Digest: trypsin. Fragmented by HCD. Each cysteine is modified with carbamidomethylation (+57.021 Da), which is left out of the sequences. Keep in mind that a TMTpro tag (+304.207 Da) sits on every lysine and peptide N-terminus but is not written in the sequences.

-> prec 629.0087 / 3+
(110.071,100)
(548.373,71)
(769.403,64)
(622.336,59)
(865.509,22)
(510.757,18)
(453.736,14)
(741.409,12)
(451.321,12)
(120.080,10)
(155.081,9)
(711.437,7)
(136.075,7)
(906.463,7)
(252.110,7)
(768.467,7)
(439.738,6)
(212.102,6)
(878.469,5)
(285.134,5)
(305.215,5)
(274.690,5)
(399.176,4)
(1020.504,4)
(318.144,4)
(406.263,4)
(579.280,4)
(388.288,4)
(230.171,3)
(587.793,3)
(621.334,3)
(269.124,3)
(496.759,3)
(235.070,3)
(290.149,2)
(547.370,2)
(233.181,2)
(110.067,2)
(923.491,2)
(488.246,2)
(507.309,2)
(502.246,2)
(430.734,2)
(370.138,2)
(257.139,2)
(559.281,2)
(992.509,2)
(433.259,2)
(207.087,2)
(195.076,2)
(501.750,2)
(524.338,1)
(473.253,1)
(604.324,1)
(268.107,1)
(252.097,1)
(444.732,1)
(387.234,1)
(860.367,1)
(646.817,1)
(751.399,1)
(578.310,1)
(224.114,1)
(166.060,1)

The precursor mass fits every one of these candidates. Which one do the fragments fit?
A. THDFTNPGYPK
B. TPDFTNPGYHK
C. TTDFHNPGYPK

Option C.

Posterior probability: 99%
Fragment matches: 451.321 = y1 +K, 548.373 = y2 +P, 274.690 = y2++, 711.437 = y3 +Y, 865.509 = y5 +PG, 433.259 = y5++, 406.263 = b1 +T, 507.309 = b2 +T, 622.336 = b3 +D, 769.403 = b4 +F, 906.463 = b5 +H, 453.736 = b5++, 1020.504 = b6 +N, 510.757 = b6++, 559.281 = b7++ +P, 587.793 = b8++ +G, 604.324 = b3-H2O, 751.399 = b4-H2O, 444.732 = b5-H2O++, 501.750 = b6-H2O++, 502.246 = b6-NH3++, 579.280 = b8-NH3++, 741.409 = a4, 878.469 = a5, 992.509 = a6, 155.081 = internal-PG, 212.102 = internal-NP, 224.114 = internal-HN-CO, 252.110 = internal-HN, 257.139 = internal-FH-CO, 269.124 = internal-NPG, 285.134 = internal-FH, 318.144 = internal-PGY, 399.176 = internal-FHN, 110.071 = imm H, 120.080 = imm F, 136.075 = imm Y, 305.215 = intact tag